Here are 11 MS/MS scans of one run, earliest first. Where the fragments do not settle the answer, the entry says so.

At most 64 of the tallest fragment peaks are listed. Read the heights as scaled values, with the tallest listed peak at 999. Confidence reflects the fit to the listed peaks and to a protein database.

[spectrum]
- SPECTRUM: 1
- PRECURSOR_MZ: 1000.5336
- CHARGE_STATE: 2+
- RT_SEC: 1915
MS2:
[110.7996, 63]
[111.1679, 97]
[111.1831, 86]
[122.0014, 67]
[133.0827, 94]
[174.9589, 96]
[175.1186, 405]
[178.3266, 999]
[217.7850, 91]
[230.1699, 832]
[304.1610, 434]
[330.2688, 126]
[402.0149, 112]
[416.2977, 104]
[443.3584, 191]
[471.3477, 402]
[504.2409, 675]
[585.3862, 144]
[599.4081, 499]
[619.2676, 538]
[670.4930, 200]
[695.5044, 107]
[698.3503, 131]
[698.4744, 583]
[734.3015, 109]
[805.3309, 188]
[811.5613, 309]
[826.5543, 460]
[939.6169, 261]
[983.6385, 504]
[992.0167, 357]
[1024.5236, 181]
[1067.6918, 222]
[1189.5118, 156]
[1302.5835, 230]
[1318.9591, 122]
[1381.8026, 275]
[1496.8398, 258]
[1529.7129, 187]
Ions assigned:
175.1186  y1
304.1610  y2
504.2409  y4
619.2676  y5
734.3015  y6
805.3309  y7
1189.5118  y10
1302.5835  y11
1529.7129  y13
471.3477  b2
599.4081  b3
698.4744  b4
811.5613  b5
939.6169  b6
1381.8026  b10
1496.8398  b11
330.2688  a1
443.3584  a2
992.0167  prec-NH3++
230.1699  tag ion
Leading candidate: K(tmt)IQVLQQQADDAEER
Estimated confidence: good, 90%
Runners-up: (tmt)-KIQVLQQQADDAEER (speculative, 5%)
Monoisotopic mass: 1999.0537 Da
Share of listed intensity explained: 64%
Neutral mass: 1999.053 Da
Order taken from the database: K1-I2, A12-E13

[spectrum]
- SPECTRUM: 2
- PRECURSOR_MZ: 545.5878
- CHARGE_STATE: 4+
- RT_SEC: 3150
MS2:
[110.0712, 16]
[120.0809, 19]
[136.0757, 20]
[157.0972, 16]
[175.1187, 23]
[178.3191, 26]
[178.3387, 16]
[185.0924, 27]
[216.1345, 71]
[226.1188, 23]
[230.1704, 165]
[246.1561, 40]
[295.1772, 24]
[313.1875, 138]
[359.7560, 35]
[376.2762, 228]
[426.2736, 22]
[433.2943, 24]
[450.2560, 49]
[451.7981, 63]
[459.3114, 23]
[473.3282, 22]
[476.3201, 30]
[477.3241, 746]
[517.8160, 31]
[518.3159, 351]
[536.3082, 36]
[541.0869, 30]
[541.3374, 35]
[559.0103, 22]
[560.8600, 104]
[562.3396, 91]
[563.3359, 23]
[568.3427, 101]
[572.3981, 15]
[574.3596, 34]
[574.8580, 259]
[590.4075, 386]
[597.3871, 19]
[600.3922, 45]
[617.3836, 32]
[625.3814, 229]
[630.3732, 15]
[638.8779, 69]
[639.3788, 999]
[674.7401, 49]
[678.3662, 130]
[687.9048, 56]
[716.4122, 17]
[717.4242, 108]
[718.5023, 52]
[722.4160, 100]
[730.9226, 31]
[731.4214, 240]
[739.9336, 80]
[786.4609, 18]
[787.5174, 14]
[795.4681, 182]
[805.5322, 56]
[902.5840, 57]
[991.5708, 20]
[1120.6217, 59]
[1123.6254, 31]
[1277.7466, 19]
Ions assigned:
376.2762  y1
477.3241  y2
590.4075  y3
795.4681  b10++
568.3427  b11+++
459.3114  y2-H2O
572.3981  y3-H2O
786.4609  b10-H2O++
541.0869  prec-H2O++++
600.3922  int(K(tmt)LE)
136.0757  imm(Y)
230.1704  tag ion
541.3374  prec-H2O++++ iso1
Leading candidate: GYLDK(tmt)LEPSK(tmt)ITK(tmt)
Estimated confidence: speculative, 30%
Neutral mass: 2178.322 Da

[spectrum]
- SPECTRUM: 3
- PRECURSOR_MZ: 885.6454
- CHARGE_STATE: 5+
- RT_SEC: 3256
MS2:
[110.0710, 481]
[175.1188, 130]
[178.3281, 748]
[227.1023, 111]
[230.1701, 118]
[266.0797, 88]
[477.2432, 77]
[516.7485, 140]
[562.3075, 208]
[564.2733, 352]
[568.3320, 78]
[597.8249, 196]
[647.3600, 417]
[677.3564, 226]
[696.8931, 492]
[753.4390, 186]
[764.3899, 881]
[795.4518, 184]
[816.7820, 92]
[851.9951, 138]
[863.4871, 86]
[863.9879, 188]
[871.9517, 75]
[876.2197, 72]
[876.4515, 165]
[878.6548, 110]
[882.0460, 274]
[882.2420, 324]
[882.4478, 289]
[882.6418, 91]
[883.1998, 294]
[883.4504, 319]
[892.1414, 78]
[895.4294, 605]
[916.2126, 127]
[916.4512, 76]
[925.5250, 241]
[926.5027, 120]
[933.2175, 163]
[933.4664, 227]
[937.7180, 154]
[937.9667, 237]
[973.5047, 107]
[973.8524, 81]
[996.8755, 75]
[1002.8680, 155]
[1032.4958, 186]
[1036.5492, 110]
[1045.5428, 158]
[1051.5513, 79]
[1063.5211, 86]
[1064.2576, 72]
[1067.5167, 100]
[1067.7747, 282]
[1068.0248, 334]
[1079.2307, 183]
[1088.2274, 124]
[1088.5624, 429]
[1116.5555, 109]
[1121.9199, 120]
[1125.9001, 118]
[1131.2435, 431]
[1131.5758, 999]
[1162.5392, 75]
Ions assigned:
175.1188  y1
477.2432  y5
564.2733  y6
677.3564  y7
764.3899  y8
895.4294  y9
1032.4958  y10
516.7485  y10++
795.4518  b7++
851.9951  b8++
568.3320  b8+++
925.5250  b9++
816.7820  b14+++
892.1414  b16+++
1045.5428  b20+++
1088.2274  b21+++
1131.2435  b22+++
882.0460  prec-NH3^5
110.0710  imm(H)
230.1701  tag ion
882.2420  prec-NH3^5 iso1
882.4478  prec-NH3^5 iso2
882.6418  prec-NH3^5 iso3
1088.5624  b21+++ iso1
1131.5758  b22+++ iso1
Leading candidate: (tmt)-K(tmt)EK(tmt)EEEELFPESERPEMLSEQEHMSISGSSAR at M+1
Estimated confidence: good, 90%
Monoisotopic mass: 4422.1928 Da
Share of listed intensity explained: 51%
Species: Homo sapiens
Neutral mass: 4423.191 Da (M+1 peak)
Order taken from the database: K1-E7, P10-R14, P15-E16, M17-E20, G28-A31

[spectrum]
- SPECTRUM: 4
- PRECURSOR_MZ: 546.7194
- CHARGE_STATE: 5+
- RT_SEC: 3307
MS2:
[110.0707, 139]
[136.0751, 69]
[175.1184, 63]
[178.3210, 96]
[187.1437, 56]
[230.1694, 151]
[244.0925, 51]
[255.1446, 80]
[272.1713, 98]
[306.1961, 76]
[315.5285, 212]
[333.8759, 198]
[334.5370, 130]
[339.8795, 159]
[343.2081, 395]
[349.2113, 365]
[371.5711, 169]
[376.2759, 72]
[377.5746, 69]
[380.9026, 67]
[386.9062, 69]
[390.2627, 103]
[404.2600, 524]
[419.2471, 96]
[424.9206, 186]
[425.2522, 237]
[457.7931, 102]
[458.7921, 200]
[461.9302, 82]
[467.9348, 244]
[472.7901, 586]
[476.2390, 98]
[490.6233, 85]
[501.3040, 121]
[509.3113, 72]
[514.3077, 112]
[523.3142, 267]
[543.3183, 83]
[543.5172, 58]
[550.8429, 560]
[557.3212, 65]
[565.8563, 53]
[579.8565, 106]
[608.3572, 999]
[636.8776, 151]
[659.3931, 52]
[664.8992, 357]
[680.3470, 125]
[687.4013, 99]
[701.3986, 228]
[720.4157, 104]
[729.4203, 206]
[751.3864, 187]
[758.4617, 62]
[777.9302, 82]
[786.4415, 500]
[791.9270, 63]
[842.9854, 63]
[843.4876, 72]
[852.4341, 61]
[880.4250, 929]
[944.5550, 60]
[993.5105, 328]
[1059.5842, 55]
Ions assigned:
175.1184  y1
272.1713  y2
557.3212  y4
457.7931  y5++
550.8429  y7++
608.3572  y8++
664.8992  y9++
729.4203  y10++
786.4415  y11++
842.9854  y12++
404.2600  b3++
472.7901  b4++
315.5285  b4+++
523.3142  b5++
349.2113  b5+++
579.8565  b6++
386.9062  b6+++
636.8776  b7++
424.9206  b7+++
701.3986  b8++
467.9348  b8+++
255.1446  y2-NH3
720.4157  y10-H2O++
777.9302  y11-NH3++
514.3077  b5-H2O++
543.3183  prec-NH3^5
244.0925  int(NQ(deam))
659.3931  int(DSVK(tmt))
110.0707  imm(H)
136.0751  imm(Y)
230.1694  tag ion
425.2522  b7+++ iso1
543.5172  prec-NH3^5 iso1
843.4876  y12++ iso1
Leading candidate: (tmt)-GYK(tmt)HTLNQ(deam)IDSVK(tmt)VWPR
Estimated confidence: good, 95%
Monoisotopic mass: 2728.5633 Da
Share of listed intensity explained: 62%
Species: Bos taurus
Neutral mass: 2728.561 Da
Order taken from the database: G1-K3, S11-V12, V14-W15

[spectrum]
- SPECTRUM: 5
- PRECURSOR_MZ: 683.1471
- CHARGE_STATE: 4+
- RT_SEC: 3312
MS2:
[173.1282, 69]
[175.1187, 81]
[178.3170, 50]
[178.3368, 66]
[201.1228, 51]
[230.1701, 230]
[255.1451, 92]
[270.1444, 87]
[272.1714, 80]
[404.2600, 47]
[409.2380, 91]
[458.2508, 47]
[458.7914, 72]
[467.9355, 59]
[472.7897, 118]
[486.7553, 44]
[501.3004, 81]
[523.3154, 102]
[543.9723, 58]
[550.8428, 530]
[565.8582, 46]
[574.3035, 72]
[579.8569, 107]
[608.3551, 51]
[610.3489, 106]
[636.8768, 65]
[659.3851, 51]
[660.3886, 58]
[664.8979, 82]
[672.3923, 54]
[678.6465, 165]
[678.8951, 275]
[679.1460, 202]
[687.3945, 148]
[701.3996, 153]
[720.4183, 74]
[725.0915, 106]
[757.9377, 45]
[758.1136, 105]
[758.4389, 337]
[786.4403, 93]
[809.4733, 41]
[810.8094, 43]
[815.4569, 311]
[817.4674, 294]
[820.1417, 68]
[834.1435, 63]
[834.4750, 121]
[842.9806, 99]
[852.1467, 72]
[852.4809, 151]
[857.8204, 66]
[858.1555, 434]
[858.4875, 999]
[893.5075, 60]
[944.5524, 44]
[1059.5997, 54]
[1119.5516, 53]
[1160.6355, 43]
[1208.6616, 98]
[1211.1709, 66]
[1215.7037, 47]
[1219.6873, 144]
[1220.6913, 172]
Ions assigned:
175.1187  y1
272.1714  y2
458.2508  y3
550.8428  y7++
1215.7037  y8
608.3551  y8++
664.8979  y9++
786.4403  y11++
842.9806  y12++
893.5075  y13++
404.2600  b3++
472.7897  b4++
523.3154  b5++
579.8569  b6++
636.8768  b7++
701.3996  b8++
467.9355  b8+++
757.9377  b9++
815.4569  b10++
543.9723  b10+++
725.0915  b13+++
758.1136  b14+++
820.1417  b15+++
255.1451  y2-NH3
720.4183  y10-H2O++
834.4750  y12-NH3++
1220.6913  b15-H2O++
678.6465  prec-H2O++++
678.8951  prec-NH3++++
230.1701  tag ion
679.1460  prec-NH3++++ iso1
Leading candidate: (tmt)-GYK(tmt)HTLNQ(deam)IDSVK(tmt)VWPR
Estimated confidence: fair, 70%
Runners-up: (tmt)-GYK(tmt)HTLN(deam)QIDSVK(tmt)VWPR (speculative, 30%)
Species: Bos taurus
Neutral mass: 2728.559 Da

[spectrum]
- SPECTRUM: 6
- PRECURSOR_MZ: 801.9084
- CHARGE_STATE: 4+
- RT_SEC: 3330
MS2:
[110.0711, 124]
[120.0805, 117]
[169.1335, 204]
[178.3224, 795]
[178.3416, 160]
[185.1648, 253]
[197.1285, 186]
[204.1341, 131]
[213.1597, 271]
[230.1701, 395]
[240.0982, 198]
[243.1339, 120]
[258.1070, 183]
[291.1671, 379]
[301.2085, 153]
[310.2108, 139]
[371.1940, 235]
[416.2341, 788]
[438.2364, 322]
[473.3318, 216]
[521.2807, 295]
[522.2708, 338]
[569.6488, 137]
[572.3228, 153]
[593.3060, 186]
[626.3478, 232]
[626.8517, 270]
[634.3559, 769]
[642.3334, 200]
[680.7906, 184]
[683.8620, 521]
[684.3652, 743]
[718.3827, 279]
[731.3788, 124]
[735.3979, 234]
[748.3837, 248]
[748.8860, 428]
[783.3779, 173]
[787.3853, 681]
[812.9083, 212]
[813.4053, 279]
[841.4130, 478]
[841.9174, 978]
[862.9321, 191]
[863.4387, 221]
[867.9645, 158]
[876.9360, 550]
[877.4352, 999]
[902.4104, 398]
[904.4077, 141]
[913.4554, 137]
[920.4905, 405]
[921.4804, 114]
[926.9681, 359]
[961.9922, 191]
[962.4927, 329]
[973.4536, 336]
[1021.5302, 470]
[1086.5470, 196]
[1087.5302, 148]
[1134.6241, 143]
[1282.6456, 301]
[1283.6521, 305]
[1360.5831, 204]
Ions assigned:
522.2708  y4
593.3060  y5
787.3853  y7
902.4104  y8
973.4536  y9
1086.5470  y10
1282.6456  y12
521.2807  b8++
626.3478  b10++
683.8620  b11++
748.3837  b12++
812.9083  b13++
841.4130  b14++
876.9360  b15++
961.9922  b17++
718.3827  y14-NH3++
240.0982  int(EGA-H2O)
258.1070  int(EGA)
310.2108  int(PVL)
110.0711  imm(H)
230.1701  tag ion
626.8517  b10++ iso1
684.3652  b11++ iso1
748.8860  b12++ iso1
813.4053  b13++ iso1
877.4352  b15++ iso1
962.4927  b17++ iso1
1283.6521  y12 iso1
Leading candidate: (tmt)-RPETPSSGPLDEEGAVAPVLAN(deam)GHAPYSR
Estimated confidence: firm, 99%
Monoisotopic mass: 3203.6050 Da
Share of listed intensity explained: 50%
Species: Homo sapiens
Neutral mass: 3203.604 Da
Order taken from the database: R1-G8, P9-L10, V16-A17, P18-V19, G23-H24, P26-R29

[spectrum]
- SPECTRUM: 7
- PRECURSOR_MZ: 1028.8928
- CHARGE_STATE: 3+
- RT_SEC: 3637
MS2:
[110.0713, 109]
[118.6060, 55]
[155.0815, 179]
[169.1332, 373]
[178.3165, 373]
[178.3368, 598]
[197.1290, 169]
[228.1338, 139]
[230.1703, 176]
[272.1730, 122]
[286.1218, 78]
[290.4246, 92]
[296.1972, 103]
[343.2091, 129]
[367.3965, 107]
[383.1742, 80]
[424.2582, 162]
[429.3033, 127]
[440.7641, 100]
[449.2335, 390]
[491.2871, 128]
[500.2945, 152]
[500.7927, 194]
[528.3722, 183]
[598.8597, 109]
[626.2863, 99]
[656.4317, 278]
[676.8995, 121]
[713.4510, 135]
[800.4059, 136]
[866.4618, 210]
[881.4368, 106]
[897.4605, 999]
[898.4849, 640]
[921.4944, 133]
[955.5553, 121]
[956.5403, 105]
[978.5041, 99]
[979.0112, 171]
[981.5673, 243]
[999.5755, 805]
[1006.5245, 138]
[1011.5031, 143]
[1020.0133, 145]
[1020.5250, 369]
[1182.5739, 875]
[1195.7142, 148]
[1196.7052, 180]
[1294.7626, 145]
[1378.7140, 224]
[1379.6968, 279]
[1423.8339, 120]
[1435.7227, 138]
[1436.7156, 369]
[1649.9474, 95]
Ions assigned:
272.1730  y2
343.2091  y3
800.4059  y7
897.4605  y8
449.2335  y8++
1182.5739  y11
1378.7140  y13
1435.7227  y14
429.3033  b2
528.3722  b3
656.4317  b4
713.4510  b5
999.5755  b9
500.2945  b9++
1195.7142  b11
1294.7626  b12
1649.9474  b16
440.7641  b8-H2O++
981.5673  b9-H2O
491.2871  b9-H2O++
155.0815  int(GP)
169.1332  int(PV-CO)
197.1290  int(PV)
228.1338  int(VQ)
286.1218  int(PGM)
296.1972  int(PVV)
383.1742  int(PGMP)
424.2582  int(PVVGA)
230.1703  tag ion
Leading candidate: K(tmt)AVQGGGATPVVGAVQGPVPGMPPMTQAPR
Estimated confidence: good, 90%
Monoisotopic mass: 3083.6575 Da
Share of listed intensity explained: 57%
Species: Homo sapiens
Neutral mass: 3083.657 Da
Order taken from the database: K1-A2, G6-T9, P10-V11, G13-Q16, P18-V19, P20-M22, P24-Q27, P29-R30

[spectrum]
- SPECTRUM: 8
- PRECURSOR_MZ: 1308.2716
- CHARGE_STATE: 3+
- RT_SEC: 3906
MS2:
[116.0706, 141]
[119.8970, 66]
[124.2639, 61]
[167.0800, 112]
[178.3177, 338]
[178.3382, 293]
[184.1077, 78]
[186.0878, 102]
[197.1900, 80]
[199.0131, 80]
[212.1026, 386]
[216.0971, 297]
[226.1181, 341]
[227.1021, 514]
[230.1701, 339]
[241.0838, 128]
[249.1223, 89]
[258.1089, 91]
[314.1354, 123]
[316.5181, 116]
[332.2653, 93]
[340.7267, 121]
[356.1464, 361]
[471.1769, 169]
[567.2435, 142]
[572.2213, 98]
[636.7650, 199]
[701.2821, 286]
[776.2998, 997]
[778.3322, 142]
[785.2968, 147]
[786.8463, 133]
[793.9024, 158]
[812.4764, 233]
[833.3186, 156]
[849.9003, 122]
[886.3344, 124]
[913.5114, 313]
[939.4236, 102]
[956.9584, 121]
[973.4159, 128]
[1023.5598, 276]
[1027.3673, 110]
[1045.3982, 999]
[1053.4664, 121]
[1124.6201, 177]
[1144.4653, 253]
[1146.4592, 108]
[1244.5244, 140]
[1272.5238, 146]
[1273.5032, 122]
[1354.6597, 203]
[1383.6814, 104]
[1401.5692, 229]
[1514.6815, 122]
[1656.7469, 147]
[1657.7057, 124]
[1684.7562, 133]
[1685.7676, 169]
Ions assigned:
116.0706  y1
776.2998  b7
833.3186  b8
1045.3982  b10
1144.4653  b11
1272.5238  b12
636.7650  b12++
1401.5692  b13
701.2821  b13++
1684.7562  b16
226.1181  y2-H2O
227.1021  y2-NH3
314.1354  y3-NH3
956.9584  y15-H2O++
939.4236  b18-H2O++
1244.5244  a12
356.1464  int(PEE)
567.2435  int(PNPEE)
913.5114  int(PEEVK(tmt)T)
230.1701  tag ion
1685.7676  b16 iso1
Leading candidate: TGC(cam)ERGDGPDVQELGLPNPEEVK(tmt)TPEEDEGQSQP
Estimated confidence: good, 90%
Monoisotopic mass: 3921.8013 Da
Share of listed intensity explained: 53%
Species: Homo sapiens
Neutral mass: 3921.793 Da
Order taken from the database: T1-D7, P9-D10, L14-L16, P17-Q33

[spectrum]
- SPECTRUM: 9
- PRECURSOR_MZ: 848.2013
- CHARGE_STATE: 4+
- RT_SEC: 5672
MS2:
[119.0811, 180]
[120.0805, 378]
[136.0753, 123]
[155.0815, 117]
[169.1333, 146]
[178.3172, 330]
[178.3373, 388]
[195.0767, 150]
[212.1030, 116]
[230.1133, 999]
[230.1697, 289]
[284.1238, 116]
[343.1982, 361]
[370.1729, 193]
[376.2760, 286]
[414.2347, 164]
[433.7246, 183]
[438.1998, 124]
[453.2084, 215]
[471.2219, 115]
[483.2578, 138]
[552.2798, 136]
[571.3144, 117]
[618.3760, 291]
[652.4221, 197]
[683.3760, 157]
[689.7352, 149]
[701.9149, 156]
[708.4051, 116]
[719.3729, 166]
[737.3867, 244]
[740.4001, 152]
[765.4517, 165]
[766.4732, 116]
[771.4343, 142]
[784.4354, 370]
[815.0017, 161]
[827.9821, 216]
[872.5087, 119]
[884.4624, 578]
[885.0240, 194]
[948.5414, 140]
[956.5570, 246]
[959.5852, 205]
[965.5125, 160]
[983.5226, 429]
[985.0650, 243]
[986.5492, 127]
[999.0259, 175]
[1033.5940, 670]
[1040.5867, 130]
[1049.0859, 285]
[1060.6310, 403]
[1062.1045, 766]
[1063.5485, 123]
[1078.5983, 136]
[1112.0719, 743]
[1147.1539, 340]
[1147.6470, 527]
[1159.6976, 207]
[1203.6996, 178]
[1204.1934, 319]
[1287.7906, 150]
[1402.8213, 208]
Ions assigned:
784.4354  y10++
999.0259  y15++
1112.0719  y17++
737.3867  b4
884.4624  b5
983.5226  b6
719.3729  b4-H2O
965.5125  b6-H2O
1078.5983  b7-H2O
284.1238  int(PEG)
120.0805  imm(F)
136.0753  imm(Y)
230.1697  tag ion
Leading candidate: (tmt)-FMQTFVLAPEGSVAN(deam)K(tmt)FYVHNDIFR
Estimated confidence: tentative, 60%
Neutral mass: 3388.776 Da

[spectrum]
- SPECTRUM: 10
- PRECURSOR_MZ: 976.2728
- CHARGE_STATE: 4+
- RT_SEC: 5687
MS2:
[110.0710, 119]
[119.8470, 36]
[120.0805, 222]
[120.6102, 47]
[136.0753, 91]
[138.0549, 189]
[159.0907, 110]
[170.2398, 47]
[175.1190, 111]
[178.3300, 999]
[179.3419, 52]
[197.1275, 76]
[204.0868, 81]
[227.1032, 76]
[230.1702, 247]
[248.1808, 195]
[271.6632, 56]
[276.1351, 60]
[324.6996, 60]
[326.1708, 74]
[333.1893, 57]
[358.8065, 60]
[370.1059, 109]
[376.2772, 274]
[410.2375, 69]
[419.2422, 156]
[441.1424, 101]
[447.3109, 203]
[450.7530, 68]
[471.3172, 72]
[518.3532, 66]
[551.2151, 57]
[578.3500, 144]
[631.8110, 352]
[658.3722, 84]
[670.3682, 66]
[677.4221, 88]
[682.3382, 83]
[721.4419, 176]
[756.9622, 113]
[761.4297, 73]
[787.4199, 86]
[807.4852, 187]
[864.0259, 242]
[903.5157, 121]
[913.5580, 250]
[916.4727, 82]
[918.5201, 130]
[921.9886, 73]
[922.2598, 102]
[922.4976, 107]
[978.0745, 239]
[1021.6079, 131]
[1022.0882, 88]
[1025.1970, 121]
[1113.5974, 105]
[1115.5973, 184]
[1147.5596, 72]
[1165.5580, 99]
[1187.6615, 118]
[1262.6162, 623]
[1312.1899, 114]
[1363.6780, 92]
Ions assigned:
175.1190  y1
333.1893  y3
1165.5580  y13
658.3722  b5
787.4199  b6
721.4419  b10++
756.9622  b11++
807.4852  b12++
864.0259  b13++
913.5580  b14++
978.0745  b15++
1021.6079  b16++
1187.6615  b20++
1147.5596  y13-H2O
120.0805  imm(F)
230.1702  tag ion
Leading candidate: (tmt)-SGNVAELALK(tmt)ATLVESSTSGFTP(ox)GGGGSSVSMIASR at M+2
Estimated confidence: tentative, 60%
Runners-up: (tmt)-SGNVAELALK(tmt)ATLVESSTSGFTPGGGGSSVSM(ox)IASR at M+2 (speculative, 25%)
Species: Homo sapiens
Neutral mass: 3901.062 Da (M+2 peak)

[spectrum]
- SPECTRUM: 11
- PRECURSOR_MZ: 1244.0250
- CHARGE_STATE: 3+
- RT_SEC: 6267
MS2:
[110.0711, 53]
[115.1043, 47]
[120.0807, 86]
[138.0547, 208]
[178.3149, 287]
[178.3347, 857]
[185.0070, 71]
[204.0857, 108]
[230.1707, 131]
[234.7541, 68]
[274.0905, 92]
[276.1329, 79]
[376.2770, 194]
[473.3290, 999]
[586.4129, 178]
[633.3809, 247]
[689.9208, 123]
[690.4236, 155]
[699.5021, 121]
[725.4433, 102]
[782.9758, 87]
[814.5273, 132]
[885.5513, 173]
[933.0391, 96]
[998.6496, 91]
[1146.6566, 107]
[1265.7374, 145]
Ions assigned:
376.2770  y1
473.3290  y2
586.4129  y3
699.5021  y4
814.5273  y5
885.5513  y6
998.6496  y7
1265.7374  b7
633.3809  b7++
689.9208  b8++
725.4433  b9++
933.0391  b13++
276.1329  int(FQ)
120.0807  imm(F)
230.1707  tag ion
690.4236  b8++ iso1
Leading candidate: (tmt)-K(tmt)VLTYSDLAN(deam)TAQQSETFQFLADILPK(tmt)
Estimated confidence: tentative, 40%
Runners-up: (tmt)-K(tmt)VLTYSDLANTAQ(deam)QSETFQFLADILPK(tmt) (speculative, 20%); (tmt)-K(tmt)VLTYSDLANTAQQSETFQFLADILPK(tmt) at M+1 (speculative, 20%); (tmt)-K(tmt)VLTYSDLANTAQQ(deam)SETFQFLADILPK(tmt) (speculative, 5%)
Species: Homo sapiens
Neutral mass: 3729.053 Da

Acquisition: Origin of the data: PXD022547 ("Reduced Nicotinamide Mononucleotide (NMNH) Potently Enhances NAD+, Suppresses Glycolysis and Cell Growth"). The specimen is from Homo sapiens. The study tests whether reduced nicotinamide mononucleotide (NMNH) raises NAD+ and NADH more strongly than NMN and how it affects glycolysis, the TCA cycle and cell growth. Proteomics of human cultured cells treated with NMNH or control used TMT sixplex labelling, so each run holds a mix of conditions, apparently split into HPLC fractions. Conditions of this sample: material: cultured cells. Digestion of the proteins employed trypsin. Fragmentation: HCD; instrument: Orbitrap Fusion Lumos.